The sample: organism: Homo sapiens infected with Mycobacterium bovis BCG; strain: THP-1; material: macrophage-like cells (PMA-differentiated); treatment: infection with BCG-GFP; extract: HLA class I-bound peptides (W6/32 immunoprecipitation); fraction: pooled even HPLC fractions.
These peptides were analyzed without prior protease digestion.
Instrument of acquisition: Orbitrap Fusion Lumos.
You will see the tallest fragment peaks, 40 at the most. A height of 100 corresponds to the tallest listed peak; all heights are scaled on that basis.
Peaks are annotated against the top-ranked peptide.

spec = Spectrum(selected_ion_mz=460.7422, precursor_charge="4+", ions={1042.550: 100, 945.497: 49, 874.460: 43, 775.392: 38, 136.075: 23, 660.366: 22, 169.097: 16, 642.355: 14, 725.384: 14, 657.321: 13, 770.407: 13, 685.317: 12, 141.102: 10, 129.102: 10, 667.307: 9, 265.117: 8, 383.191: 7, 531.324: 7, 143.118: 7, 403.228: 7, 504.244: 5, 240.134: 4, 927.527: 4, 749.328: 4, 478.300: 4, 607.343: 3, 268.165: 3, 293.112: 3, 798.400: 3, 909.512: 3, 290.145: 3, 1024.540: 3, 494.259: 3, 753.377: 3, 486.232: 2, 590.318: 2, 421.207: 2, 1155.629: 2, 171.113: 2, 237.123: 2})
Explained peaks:
y9 1042.550
y8 945.497
y7 874.460
y6 775.392
imm(Y) 136.075
y5 660.366
internal PA 169.097
y5-H2O 642.355
a5 657.321
a6 770.407
b5 685.317
internal PA-CO 141.102
b5-H2O 667.307
a2 265.117
internal PAVD 383.191
y4 531.324
internal AV-CO 143.118
y3 403.228
b4-H2O 504.244
internal PAV 268.165
b2 293.112
b6 798.400
y2 290.145
y9-H2O 1024.540
b3 421.207
y10 1155.629
internal AV 171.113
Putative peptide: YEKTYLPAVDEKLRD, firm
PTMs: none; Precursor error: -0.9 ppm; Intensity explained: 88%; Cleavages seen: 11 of 14; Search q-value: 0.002; Neutral mass: 1838.940 Da